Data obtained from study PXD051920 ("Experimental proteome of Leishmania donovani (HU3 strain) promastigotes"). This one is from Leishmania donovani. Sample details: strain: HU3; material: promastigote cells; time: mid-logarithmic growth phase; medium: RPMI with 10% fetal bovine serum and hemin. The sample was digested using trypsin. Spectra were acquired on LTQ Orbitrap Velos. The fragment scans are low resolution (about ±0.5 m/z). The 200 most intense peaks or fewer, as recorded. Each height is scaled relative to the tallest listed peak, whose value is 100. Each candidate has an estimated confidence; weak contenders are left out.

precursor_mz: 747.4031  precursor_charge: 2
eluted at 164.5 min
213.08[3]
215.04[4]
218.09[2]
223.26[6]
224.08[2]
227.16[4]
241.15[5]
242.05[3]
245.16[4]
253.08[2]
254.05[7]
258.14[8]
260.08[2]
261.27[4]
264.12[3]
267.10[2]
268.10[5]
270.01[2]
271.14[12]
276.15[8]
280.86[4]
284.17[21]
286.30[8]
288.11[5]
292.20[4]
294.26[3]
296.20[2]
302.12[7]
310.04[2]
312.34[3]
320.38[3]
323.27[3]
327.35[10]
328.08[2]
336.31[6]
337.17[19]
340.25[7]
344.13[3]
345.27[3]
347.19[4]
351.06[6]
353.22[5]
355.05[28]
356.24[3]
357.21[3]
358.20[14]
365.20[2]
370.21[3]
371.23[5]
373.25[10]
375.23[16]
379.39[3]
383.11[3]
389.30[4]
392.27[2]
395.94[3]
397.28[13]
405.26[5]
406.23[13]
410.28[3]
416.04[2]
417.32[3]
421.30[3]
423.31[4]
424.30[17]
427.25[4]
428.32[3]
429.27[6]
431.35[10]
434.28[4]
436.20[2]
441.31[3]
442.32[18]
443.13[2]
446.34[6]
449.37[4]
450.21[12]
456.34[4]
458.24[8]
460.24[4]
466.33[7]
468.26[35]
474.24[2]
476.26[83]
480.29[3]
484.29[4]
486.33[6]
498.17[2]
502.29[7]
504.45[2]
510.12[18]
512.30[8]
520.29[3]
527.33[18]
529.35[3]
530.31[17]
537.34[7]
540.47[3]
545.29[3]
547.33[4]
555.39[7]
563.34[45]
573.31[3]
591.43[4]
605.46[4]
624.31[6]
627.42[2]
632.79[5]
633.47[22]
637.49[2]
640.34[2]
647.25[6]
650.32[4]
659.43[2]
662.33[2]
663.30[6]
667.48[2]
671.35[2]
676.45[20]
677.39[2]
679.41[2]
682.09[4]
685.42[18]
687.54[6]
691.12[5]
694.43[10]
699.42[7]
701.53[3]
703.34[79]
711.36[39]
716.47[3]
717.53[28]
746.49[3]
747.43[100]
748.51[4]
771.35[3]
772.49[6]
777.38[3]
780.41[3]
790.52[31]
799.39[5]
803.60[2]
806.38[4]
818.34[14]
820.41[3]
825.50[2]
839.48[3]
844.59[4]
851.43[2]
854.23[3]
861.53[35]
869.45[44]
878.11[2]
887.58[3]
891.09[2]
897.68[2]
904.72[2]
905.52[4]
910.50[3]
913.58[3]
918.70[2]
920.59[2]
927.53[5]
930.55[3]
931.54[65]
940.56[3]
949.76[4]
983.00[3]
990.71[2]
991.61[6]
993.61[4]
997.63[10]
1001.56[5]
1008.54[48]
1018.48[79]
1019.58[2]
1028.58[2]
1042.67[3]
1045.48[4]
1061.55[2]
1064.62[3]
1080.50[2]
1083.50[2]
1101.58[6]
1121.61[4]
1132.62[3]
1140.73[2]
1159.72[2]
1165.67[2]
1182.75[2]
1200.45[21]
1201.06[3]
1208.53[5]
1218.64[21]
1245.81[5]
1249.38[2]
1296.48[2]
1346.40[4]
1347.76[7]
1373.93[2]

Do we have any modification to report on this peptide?
Yes, the peptide is modified: acetylation on the N-terminus.

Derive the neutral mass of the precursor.
The expression (m/z − 1.00728) × 2 evaluates to 1492.792 Da.

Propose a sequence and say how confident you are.
1. [Acetyl]-AATSIFANISTVEK - 99%

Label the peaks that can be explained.
258.14 a3 or y2-H2O
276.15 y2
286.30 b3
358.20 y3-NH3
373.25 b4
375.23 y3
431.35 y8(2+)
458.24 a5 or y4-H2O
468.26 b5-H2O
476.26 y4
486.33 b5
545.29 y5-H2O
563.34 y5
633.47 b6
659.43 y6-NH3
676.45 y6
677.39 y6+i
772.49 y7-H2O
790.52 y7
818.34 b8
861.53 y8
931.54 b9
1001.56 b10-NH3
1008.54 y9
1018.48 b10
1019.58 b10+i
1101.58 b11-H2O
1121.61 y10
1218.64 b12
1347.76 b13